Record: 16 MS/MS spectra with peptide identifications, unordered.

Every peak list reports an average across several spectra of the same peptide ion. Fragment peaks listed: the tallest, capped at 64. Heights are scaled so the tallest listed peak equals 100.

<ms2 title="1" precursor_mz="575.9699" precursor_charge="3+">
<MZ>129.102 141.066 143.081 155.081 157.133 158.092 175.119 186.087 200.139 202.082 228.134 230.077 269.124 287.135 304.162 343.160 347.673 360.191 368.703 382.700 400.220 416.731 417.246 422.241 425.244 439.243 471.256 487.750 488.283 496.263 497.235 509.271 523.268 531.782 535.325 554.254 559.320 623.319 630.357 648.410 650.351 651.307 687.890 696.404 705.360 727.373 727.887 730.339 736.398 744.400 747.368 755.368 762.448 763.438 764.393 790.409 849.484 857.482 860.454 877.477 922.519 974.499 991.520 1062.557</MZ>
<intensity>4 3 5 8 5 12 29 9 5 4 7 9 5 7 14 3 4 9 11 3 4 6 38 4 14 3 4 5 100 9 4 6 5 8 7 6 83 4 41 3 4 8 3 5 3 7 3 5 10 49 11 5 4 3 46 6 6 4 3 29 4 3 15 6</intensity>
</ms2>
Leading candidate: NDIAM(cam)GPLINAAALER, 98%
Explained intensity: 59%
Fragment assignments:
  175.12 y1
  304.16 y2
  417.25 y3
  488.28 y4
  559.32 y5
  630.36 y6
  744.40 y7
  857.48 y8
  230.08 b2
  343.16 b3
  158.09 y1-NH3
  287.14 y2-NH3
  400.22 y3-NH3
  471.26 y4-NH3
  727.37 y7-NH3
  202.08 a2
  143.08 int AA
  155.08 int GP
  186.09 int NA
  200.14 int IN-CO
  228.13 int IN

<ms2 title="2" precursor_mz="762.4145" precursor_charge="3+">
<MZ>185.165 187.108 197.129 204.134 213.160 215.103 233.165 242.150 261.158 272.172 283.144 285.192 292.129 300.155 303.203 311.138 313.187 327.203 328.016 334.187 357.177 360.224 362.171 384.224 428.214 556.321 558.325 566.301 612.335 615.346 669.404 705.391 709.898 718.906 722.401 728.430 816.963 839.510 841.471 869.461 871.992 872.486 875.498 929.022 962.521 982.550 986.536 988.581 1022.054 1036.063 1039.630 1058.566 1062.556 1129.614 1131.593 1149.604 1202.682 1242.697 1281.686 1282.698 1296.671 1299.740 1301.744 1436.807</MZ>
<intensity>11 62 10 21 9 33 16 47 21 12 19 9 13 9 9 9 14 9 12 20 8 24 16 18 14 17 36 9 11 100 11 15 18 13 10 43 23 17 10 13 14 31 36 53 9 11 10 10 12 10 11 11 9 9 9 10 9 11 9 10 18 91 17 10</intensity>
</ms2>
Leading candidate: AGLADPNRPIGSFLF(deam)LGPTGVGK, 99%
Explained intensity: 41%
Fragment assignments:
  204.13 y2
  303.20 y3
  360.22 y4
  558.33 y6
  615.35 y7
  728.43 y8
  612.34 y12^2+
  242.15 b3
  313.19 b4
  428.21 b5
  1149.60 b12
  1296.67 b13
  187.11 y2-NH3
  285.19 y3-H2O
  1131.59 b12-H2O
  566.30 b12-H2O^2+
  233.17 int FL-CO
  261.16 int FL
  292.13 int GSF
  300.16 int LAD
  357.18 int GLAD

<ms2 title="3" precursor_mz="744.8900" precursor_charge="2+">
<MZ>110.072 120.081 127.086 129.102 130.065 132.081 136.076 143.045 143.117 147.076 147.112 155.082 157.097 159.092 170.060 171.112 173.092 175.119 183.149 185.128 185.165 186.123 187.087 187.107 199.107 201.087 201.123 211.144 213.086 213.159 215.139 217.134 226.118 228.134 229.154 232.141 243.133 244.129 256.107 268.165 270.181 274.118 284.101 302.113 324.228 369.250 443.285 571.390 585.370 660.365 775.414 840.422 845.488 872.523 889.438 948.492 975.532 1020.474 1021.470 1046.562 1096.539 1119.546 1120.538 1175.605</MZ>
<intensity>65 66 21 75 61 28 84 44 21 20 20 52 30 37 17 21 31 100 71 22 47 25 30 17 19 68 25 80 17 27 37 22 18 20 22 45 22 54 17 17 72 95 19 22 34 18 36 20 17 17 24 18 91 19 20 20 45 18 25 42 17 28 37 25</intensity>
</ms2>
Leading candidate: EALEACSVDLVALR, 99%
Explained intensity: 15%
Fragment assignments:
  175.12 y1
  571.39 y5
  872.52 y8
  975.53 y9
  1046.56 y10
  1175.61 y11
  201.09 b2
  173.09 a2

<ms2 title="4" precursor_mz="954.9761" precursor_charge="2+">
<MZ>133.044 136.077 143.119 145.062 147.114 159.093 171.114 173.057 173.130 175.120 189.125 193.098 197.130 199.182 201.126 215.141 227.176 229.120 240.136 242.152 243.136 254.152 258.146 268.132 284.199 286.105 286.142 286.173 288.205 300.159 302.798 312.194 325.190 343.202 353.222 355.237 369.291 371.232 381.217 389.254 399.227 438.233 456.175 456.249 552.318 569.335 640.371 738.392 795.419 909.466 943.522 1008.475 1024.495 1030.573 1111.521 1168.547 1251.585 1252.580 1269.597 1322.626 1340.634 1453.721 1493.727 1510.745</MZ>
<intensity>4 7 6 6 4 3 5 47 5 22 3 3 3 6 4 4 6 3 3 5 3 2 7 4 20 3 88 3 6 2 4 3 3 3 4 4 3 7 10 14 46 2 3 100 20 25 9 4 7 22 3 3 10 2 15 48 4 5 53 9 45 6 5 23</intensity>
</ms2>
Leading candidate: (carb)-ELLGLATGSDNGWYTLR, 99%
Explained intensity: 92%
Fragment assignments:
  175.12 y1
  288.21 y2
  389.25 y3
  552.32 y4
  738.39 y5
  795.42 y6
  909.47 y7
  1024.50 y8
  1111.52 y9
  1168.55 y10
  1269.60 y11
  1340.63 y12
  1453.72 y13
  1510.75 y14
  173.06 b1
  286.14 b2
  399.23 b3
  456.25 b4
  569.34 b5
  640.37 b6
  1251.59 y11-H2O
  1252.58 y11-NH3
  1322.63 y12-H2O
  1493.73 y14-NH3
  268.13 b2-H2O
  381.22 b3-H2O
  438.23 b4-H2O
  145.06 a1
  258.15 a2
  371.23 a3
  143.12 int LG-CO
  171.11 int LG
  197.13 int TL-H2O
  199.18 int LL-CO
  215.14 int TL
  227.18 int LL
  242.15 int GLA
  284.20 int LLG
  343.20 int GLAT
  355.24 int LGLA
  136.08 Imm-Y
  159.09 Imm-W

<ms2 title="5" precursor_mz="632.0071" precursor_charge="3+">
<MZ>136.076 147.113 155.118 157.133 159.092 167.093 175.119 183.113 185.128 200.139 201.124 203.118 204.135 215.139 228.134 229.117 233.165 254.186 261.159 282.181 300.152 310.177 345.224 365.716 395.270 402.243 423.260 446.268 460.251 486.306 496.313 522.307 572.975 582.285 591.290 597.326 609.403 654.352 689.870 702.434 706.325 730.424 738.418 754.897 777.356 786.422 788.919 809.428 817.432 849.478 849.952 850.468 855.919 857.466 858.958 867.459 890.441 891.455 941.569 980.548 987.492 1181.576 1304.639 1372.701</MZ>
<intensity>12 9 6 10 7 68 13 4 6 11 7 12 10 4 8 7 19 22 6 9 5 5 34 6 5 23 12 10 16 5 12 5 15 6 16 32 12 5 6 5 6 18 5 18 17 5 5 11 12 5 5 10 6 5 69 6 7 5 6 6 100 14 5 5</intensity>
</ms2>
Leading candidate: IFGPTAGAAQLEGSKAFTK, 90%
Explained intensity: 10%
Fragment assignments:
  147.11 y1
  738.42 y7
  867.46 y8
  980.55 y9
  654.35 y13^2+
  689.87 y14^2+
  788.92 y16^2+
  817.43 y17^2+
  261.16 b2
  786.42 b9
  233.17 a2

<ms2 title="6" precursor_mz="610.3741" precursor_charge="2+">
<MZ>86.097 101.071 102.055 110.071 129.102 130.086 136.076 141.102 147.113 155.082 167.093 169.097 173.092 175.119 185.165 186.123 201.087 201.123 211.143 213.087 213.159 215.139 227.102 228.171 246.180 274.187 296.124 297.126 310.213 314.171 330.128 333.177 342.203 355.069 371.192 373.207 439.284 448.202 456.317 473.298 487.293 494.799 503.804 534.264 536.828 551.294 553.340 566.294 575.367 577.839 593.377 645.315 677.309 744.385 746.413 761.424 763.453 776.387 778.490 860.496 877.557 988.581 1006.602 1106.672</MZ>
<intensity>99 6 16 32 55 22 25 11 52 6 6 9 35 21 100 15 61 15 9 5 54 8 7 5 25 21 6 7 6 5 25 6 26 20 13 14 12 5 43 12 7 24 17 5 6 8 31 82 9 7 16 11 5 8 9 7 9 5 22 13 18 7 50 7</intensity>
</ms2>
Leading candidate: IVEVK(cm)HPLVK, 99%
Explained intensity: 43%
Fragment assignments:
  147.11 y1
  246.18 y2
  456.32 y4
  593.38 y5
  213.16 b2
  342.20 b3
  129.10 y1-H2O
  130.09 y1-NH3
  228.17 y2-H2O
  746.41 b6-H2O
  185.17 a2
  310.21 int PLV
  86.10 Imm-L/I
  102.06 Imm-E
  110.07 Imm-H

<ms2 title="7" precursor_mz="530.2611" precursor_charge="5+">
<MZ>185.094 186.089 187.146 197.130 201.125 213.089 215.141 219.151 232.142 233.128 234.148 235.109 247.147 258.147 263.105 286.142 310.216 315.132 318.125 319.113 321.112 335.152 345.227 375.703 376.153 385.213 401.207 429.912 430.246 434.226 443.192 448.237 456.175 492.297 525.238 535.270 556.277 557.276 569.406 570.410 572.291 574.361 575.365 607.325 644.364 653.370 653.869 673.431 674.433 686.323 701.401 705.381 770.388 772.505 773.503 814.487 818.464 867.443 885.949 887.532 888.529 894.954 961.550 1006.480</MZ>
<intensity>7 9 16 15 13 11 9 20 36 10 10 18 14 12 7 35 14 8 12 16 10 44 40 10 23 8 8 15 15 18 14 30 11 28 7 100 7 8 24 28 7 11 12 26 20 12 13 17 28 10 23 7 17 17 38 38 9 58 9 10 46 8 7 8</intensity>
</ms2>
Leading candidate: AVET(cam)IDFMTAHWAHLPYDFLGR, 90%
Explained intensity: 19%
Fragment assignments:
  232.14 y2
  345.23 y3
  492.30 y4
  607.33 y5
  770.39 y6
  867.44 y7
  434.23 y7^2+

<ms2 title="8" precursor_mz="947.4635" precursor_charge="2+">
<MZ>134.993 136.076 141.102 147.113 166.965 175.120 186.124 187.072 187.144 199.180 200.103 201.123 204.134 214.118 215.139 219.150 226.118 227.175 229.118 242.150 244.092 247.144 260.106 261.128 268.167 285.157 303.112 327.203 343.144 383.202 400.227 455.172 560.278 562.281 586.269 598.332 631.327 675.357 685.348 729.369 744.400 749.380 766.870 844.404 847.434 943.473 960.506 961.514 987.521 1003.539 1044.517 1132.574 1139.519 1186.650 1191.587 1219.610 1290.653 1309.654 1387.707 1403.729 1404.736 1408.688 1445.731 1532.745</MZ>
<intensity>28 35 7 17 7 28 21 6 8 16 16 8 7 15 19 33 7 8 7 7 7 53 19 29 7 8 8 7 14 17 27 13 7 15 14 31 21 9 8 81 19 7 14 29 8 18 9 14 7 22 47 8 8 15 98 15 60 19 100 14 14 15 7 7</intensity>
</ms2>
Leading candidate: AAGCSTLVFTVDMPTPGAR, 99%
Explained intensity: 50%
Fragment assignments:
  175.12 y1
  400.23 y4
  598.33 y6
  729.37 y7
  844.40 y8
  943.47 y9
  1044.52 y10
  1191.59 y11
  1290.65 y12
  1403.73 y13
  200.10 b3
  303.11 b4
  383.20 y4-NH3
  586.27 b7-H2O
  187.14 int TL-CO
  201.12 int TV
  215.14 int TL
  219.15 int VF-CO
  226.12 int PGA
  247.14 int VF
  1404.74 y13 iso1

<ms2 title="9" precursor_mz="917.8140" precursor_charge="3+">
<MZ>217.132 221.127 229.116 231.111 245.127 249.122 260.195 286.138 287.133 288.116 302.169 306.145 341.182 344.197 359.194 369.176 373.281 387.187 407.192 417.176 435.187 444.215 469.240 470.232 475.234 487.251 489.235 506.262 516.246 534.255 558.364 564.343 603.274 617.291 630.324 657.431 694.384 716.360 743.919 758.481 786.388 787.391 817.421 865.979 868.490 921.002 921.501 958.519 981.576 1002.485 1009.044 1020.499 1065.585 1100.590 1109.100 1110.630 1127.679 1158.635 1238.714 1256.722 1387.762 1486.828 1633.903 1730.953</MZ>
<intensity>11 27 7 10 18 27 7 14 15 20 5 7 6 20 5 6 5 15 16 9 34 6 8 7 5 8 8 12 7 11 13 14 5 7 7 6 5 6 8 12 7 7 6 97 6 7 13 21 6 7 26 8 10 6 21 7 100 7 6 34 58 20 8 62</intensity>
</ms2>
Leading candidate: FTGEVSLTGQPFVMEPSK(cm)TVGQLLK, 90%
Explained intensity: 35%
Fragment assignments:
  260.20 y2
  373.28 y3
  558.36 y5
  657.43 y6
  758.48 y7
  249.12 b2
  306.15 b3
  435.19 b4
  534.26 b5
  1020.50 b10
  921.50 y16-H2O^2+
  1100.59 y20-H2O^2+
  231.11 b2-H2O
  417.18 b4-H2O
  516.25 b5-H2O
  603.27 b6-H2O
  716.36 b7-H2O
  1002.49 b10-H2O
  221.13 a2
  407.19 a4
  506.26 a5
  286.14 int GEV
  287.13 int TGQ
  288.12 int TGE
  302.17 int SLT
  344.20 int PFV
  359.19 int SLTG
  387.19 int TGEV
  475.23 int PFVM

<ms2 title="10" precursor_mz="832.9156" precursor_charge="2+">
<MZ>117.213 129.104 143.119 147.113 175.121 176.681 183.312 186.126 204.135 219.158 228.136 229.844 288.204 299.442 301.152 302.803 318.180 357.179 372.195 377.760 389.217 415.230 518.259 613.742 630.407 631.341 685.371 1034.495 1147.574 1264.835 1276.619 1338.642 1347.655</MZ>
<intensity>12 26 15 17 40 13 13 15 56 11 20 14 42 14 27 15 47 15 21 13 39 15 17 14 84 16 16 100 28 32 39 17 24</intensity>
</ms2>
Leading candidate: LRGET(cam)ASFDIEANGK, 99%
Explained intensity: 57%
Fragment assignments:
  147.11 y1
  204.14 y2
  318.18 y3
  389.22 y4
  518.26 y5
  631.34 y6
  1338.64 y12
  685.37 b6
  1034.50 b9
  1147.57 b10
  1276.62 b11
  1347.66 b12
  129.10 y1-H2O
  186.13 y2-H2O
  301.15 y3-NH3
  372.20 y4-NH3

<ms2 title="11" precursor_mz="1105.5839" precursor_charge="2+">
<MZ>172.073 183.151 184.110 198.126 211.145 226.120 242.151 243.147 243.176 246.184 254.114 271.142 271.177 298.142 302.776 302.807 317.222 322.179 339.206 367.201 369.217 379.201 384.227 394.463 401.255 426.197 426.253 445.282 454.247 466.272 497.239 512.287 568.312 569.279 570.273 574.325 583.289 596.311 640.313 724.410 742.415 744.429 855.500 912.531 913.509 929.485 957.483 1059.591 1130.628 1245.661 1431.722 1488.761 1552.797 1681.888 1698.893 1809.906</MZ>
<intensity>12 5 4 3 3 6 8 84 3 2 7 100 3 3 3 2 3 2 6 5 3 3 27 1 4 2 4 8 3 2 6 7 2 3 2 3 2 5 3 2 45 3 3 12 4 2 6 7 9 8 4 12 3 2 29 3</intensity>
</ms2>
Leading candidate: (cam)-NVLQPIGWDAFGLPAEGAAVK, 99%
Explained intensity: 87%
Fragment assignments:
  246.18 y2
  317.22 y3
  445.28 y5
  574.33 y6
  742.42 y8
  855.50 y9
  912.53 y10
  1059.59 y11
  1130.63 y12
  1245.66 y13
  1488.76 y15
  1698.89 y17
  172.07 b1
  271.14 b2
  384.23 b3
  512.29 b4
  724.41 y8-H2O
  1681.89 y17-NH3
  254.11 b2-NH3
  367.20 b3-NH3
  243.15 a2
  183.15 int PI-CO
  198.13 int QP-CO
  211.15 int PI
  226.12 int QP
  242.15 int LQ
  298.14 int PAE
  339.21 int LQP
  426.20 int PAEGA
  454.25 int PIGW
  497.24 int PAEGAA
  569.28 int PIGWD
  640.31 int PIGWDA
  570.27 int PIGWD iso1

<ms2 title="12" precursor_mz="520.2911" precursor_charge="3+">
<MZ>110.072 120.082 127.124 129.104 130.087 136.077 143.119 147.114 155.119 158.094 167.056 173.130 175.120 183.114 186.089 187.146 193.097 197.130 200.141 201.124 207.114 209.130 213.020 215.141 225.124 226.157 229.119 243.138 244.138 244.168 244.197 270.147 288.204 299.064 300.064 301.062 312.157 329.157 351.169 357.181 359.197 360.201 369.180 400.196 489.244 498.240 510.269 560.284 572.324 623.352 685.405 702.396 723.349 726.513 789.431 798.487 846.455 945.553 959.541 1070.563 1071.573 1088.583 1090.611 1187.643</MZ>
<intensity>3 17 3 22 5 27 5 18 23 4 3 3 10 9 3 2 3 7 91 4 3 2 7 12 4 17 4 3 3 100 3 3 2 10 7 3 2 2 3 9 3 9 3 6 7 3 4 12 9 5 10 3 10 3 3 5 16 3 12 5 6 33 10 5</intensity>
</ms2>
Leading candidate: (cam)-AVEIGSFLLGRDPK, 95%
Explained intensity: 52%
Fragment assignments:
  147.11 y1
  244.17 y2
  359.20 y3
  572.32 y5
  685.41 y6
  798.49 y7
  945.55 y8
  357.18 b3
  129.10 y1-H2O
  130.09 y1-NH3
  226.16 y2-H2O
  200.14 a2
  201.12 int VE-CO
  215.14 int EI-CO
  225.12 int EI-H2O
  229.12 int VE
  243.14 int EI
  329.16 int GRD
  120.08 Imm-F

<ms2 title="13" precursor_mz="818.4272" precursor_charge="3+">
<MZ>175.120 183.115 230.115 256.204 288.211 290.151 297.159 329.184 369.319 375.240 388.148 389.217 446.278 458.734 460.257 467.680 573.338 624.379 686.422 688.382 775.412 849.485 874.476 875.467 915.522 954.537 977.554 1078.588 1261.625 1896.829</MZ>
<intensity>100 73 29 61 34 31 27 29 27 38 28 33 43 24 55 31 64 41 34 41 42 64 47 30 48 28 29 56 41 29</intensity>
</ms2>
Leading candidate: (cm)-RVDFISVGTNDLTQYILAVDR, 99%
Explained intensity: 46%
Fragment assignments:
  175.12 y1
  290.15 y2
  389.22 y3
  460.26 y4
  573.34 y5
  686.42 y6
  849.49 y7
  977.55 y8
  1078.59 y9
  875.47 b7
  297.16 b2-NH3
  230.12 int TQ
  388.15 int GTND

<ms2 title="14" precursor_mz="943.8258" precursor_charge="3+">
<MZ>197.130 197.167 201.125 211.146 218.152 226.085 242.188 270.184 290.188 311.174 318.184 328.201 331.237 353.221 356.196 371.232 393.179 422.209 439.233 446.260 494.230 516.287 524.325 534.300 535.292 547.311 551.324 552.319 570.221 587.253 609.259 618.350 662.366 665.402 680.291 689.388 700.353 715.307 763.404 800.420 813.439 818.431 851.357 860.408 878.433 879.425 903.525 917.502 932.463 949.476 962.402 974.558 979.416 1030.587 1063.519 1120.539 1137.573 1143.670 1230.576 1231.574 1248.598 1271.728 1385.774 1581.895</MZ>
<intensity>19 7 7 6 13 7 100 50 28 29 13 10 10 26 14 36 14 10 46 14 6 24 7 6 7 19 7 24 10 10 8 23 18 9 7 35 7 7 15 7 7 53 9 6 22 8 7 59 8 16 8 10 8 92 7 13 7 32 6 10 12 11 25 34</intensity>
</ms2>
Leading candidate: (cam)-LVTYQTDANGQPVNQILVEAATDIAK, 99%
Explained intensity: 80%
Fragment assignments:
  218.15 y2
  331.24 y3
  446.26 y4
  547.31 y5
  618.35 y6
  689.39 y7
  818.43 y8
  917.50 y9
  1030.59 y10
  1143.67 y11
  1271.73 y12
  1385.77 y13
  1581.90 y15
  270.18 b2
  371.23 b3
  534.30 b4
  763.40 b6
  878.43 b7
  949.48 b8
  1063.52 b9
  1120.54 b10
  1248.60 b11
  201.13 y2-NH3
  800.42 y8-H2O
  353.22 b3-H2O
  516.29 b4-H2O
  1230.58 b11-H2O
  1231.57 b11-NH3
  242.19 a2
  197.13 int PV
  311.17 int PVN
  356.20 int NQI
  393.18 int TYQ
  439.23 int QPVN
  494.23 int TYQT
  552.32 int PVNQI
  665.40 int PVNQIL
  879.43 b7 iso1

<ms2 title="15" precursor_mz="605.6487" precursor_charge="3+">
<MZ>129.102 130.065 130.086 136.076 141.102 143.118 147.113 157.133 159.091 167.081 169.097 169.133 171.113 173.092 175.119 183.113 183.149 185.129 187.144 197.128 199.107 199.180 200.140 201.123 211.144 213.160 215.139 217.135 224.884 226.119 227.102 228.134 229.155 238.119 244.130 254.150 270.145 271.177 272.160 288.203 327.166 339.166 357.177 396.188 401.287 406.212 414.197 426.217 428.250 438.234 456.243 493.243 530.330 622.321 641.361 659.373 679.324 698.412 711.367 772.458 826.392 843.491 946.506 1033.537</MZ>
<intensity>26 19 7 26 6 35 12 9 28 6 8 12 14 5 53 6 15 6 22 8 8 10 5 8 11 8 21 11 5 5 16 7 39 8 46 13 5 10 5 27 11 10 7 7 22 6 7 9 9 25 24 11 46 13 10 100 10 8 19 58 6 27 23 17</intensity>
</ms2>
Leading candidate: APTSVPSAASCALEEILR, 99%
Explained intensity: 55%
Fragment assignments:
  175.12 y1
  288.20 y2
  401.29 y3
  530.33 y4
  659.37 y5
  772.46 y6
  843.49 y7
  946.51 y8
  1033.54 y9
  169.10 b2
  270.15 b3
  357.18 b4
  456.24 b5
  711.37 b8
  271.18 y2-NH3
  641.36 y5-H2O
  339.17 b4-H2O
  438.23 b5-H2O
  622.32 b7-H2O
  141.10 a2
  428.25 a5
  157.13 int AL-CO
  169.13 int VP-CO
  171.11 int PT-CO
  185.13 int AL
  197.13 int VP
  199.11 int PT
  327.17 int PSAA
  414.20 int PSAAS

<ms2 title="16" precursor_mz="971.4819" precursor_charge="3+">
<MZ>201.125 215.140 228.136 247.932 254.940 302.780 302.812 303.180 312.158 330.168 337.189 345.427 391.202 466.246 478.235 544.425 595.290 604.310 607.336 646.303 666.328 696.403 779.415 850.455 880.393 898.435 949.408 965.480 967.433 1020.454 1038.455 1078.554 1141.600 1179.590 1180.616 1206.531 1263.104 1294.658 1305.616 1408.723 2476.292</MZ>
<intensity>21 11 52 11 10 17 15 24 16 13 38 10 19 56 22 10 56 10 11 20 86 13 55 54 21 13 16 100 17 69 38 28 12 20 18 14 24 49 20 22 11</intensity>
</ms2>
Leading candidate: (cam)-LGYSWTDSAPAVSLLDTLDALAEYQR, 99%
Explained intensity: 76%
Fragment assignments:
  303.18 y2
  466.25 y3
  595.29 y4
  666.33 y5
  779.42 y6
  850.46 y7
  965.48 y8
  1078.55 y9
  1294.66 y11
  228.14 b2
  391.20 b3
  478.24 b4
  880.39 b7
  967.43 b8
  1038.46 b9
  1305.62 b12
  646.30 b5-H2O
  949.41 b8-H2O
  1020.45 b9-H2O
  201.13 int SL
  215.14 int TL
  312.16 int LDT-H2O
  330.17 int LDT

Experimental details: Sample organism: Escherichia coli. The fragmentation method was HCD.